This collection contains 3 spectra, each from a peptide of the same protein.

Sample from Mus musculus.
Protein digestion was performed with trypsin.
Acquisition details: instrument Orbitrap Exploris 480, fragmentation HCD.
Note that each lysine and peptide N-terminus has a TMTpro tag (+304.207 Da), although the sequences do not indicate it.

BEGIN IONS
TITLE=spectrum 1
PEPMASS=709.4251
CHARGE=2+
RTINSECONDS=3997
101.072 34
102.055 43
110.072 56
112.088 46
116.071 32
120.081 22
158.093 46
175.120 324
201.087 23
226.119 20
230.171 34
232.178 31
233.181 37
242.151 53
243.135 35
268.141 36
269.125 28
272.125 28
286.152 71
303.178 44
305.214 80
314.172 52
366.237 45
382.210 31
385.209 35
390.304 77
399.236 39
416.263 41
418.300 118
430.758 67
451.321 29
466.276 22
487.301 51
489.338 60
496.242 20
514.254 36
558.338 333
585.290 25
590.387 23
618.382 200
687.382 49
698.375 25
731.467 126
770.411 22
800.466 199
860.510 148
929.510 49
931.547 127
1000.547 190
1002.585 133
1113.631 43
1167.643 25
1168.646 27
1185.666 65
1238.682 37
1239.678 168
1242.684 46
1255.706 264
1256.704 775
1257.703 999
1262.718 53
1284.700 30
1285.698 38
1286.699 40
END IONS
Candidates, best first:
1. LAELEAALQR, probability 99%
Fragment matches: 558.34 y5, 175.12 y1, 618.38 b3, 800.47 y7, 1000.55 y9, 860.51 b5, 1002.59 b7, 931.55 b6, 731.47 b4, 418.30 b1, 305.21 intact tag, 390.30 a1, 286.15 y2-NH3, 489.34 b2, 242.15 LQ internal, 314.17 AEL internal, 487.30 y4, 929.51 y8, 687.38 y6, 158.09 y1-NH3, 112.09 imm(R-NH3), 303.18 y2, 102.06 imm(E), 416.26 y3, 399.24 y3-NH3, 385.21 LEAA internal, 243.14 EL internal, 101.07 imm(Q), 272.13 EAA internal, 590.39 a3, 201.09 AE internal

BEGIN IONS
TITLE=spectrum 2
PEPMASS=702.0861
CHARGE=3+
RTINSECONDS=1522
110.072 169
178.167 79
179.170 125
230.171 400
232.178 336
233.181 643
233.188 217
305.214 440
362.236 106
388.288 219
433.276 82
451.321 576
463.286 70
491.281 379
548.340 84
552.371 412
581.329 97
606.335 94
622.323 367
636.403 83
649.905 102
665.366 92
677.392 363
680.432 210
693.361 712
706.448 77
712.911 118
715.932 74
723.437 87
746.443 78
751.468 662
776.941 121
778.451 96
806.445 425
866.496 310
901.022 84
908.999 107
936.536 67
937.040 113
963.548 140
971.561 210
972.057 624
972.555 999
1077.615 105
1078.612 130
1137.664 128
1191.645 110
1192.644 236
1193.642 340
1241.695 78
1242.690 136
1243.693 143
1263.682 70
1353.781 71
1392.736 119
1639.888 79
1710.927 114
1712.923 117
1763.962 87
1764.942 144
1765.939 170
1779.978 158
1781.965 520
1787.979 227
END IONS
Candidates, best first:
1. GEMAIKDAQTK, probability 99%
Fragment matches: 693.36 b4, 751.47 y4, 451.32 y1, 305.21 intact tag, 806.45 b5, 552.37 y2, 491.28 b2, 622.32 b3, 677.39 b7 2+, 866.50 y5, 680.43 y3, 776.94 b9 2+, 712.91 b8 2+, 362.24 b1, 649.91 y6 2+, 778.45 a5, 665.37 a4, 706.45 y7 2+, 1353.78 b7, 463.29 a2

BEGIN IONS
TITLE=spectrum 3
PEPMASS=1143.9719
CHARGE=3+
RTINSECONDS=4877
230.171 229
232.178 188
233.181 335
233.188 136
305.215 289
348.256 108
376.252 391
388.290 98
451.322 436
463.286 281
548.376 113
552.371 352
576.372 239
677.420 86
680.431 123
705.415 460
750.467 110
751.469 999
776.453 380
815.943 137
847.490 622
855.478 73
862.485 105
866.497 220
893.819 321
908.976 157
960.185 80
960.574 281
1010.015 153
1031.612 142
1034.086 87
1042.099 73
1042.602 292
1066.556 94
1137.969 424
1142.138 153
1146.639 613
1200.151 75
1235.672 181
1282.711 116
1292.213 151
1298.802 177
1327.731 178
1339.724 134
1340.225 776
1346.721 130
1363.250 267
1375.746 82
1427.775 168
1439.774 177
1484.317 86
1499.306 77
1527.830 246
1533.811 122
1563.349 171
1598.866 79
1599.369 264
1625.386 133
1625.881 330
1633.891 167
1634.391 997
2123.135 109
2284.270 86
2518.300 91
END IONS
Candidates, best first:
1. ASLEAAIADAEQRGEMAIKDAQTK, probability 99%
Fragment matches: 751.47 y4, 1340.23 b20 2+, 847.49 b6, 1146.64 b9, 705.42 b4, 451.32 y1, 1137.97 prec-H2O 3+, 376.25 b1, 776.45 b5, 552.37 y2, 1042.60 y13 2+, 305.22 intact tag, 463.29 b2, 960.57 b7, 1363.25 y20 2+, 1527.83 y23 2+, 576.37 b3, 866.50 y5, 1235.67 y17 2+, 1327.73 y19 2+, 1298.80 y6, 1439.77 b22 2+, 1427.78 y21 2+, 908.98 b15 2+, 1010.02 b17 2+, 1292.21 y18 2+, 1031.61 b8, 815.94 b13 2+, 1346.72 b11, 680.43 y3, 1282.71 b19 2+, 548.38 a3, 348.26 a1, 1066.56 b18 2+, 1034.09 y13-NH3 2+, 2284.27 y15, 677.42 a4, 1484.32 y22 2+, 1375.75 b21 2+, 1200.15 y16 2+

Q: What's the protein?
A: Keratin, type II cytoskeletal 8 (Krt8, P11679).

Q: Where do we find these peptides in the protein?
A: ASLEAAIADAEQRGEMAIKDAQTK (335-358), GEMAIKDAQTK (348-358), LAELEAALQR (359-368).

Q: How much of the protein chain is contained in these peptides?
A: In residues: 34 of 490, or 7%.